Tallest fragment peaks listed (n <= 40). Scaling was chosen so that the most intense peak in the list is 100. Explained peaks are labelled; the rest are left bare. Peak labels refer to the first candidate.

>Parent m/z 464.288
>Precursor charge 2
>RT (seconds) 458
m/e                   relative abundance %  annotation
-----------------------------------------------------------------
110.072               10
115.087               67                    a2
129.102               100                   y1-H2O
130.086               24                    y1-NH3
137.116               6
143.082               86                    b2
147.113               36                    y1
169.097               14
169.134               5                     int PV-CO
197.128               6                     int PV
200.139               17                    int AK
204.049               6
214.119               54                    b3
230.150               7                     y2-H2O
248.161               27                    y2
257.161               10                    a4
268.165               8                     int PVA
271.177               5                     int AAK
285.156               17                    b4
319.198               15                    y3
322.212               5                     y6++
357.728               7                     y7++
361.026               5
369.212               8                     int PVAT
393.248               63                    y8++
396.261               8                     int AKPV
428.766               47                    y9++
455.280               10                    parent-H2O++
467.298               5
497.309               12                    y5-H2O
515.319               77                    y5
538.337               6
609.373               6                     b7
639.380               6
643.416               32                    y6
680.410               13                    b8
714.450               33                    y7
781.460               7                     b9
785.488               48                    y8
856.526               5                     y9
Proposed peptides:
* AAAAKPVATK: 99%
Formula: C41H74N12O12 | Theoretical neutral mass: 926.5549 Da | Matched intensity: 94% | Bonds covered: 8 of 9 | Protein's organism: Homo sapiens | Neutral mass: 926.561 Da

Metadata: This sample is of Homo sapiens origin. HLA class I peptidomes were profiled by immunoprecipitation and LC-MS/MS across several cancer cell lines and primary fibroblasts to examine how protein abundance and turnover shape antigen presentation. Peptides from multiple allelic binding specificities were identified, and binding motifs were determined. The sample: material: cells; extract: HLA class I bound peptides (immunoprecipitation); method: Q Exactive. The method of fragmentation was HCD.